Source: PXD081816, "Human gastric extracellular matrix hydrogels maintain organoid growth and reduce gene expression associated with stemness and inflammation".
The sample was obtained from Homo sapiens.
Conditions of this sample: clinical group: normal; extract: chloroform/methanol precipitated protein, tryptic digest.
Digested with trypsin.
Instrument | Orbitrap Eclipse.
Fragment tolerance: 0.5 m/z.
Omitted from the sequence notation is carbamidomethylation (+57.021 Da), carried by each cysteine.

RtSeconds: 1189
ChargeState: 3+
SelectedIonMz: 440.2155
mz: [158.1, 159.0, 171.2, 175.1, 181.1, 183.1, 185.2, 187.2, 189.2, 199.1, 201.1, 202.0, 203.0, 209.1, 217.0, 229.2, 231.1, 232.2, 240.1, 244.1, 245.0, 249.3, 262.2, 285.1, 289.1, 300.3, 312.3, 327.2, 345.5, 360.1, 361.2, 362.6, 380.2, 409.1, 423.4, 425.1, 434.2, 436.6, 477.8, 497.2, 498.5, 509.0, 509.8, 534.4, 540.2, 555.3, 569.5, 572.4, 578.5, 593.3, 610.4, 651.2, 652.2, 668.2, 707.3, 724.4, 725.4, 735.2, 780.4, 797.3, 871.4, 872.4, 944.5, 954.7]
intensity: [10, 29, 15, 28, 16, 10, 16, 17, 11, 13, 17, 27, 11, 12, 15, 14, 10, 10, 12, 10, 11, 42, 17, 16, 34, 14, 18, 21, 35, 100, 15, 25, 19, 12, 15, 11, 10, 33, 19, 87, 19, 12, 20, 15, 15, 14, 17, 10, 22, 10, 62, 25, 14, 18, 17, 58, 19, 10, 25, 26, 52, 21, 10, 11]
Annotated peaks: y1-NH3 (158.1) | a2 (159.0) | y1 (175.1) | y5 2+ (249.3) | y3 (289.1) | y4 (360.1) | y4 isotope (361.2) | y7 2+ (362.6) | y8 2+ (436.6) | y5 (497.2) | y9 2+ (509.8) | y6-NH3 (593.3) | y11 2+ or y6 (610.4) | y7 (724.4) | y7 isotope (725.4) | y8 (871.4) | y8 isotope (872.4)
Proposed sequence: VSNM[Oxidation]FNLHAGGR - high, 99%
Molecular formula: C55H87N19O17S | Error: -0.1 ppm | Measured neutral mass: 1317.625 Da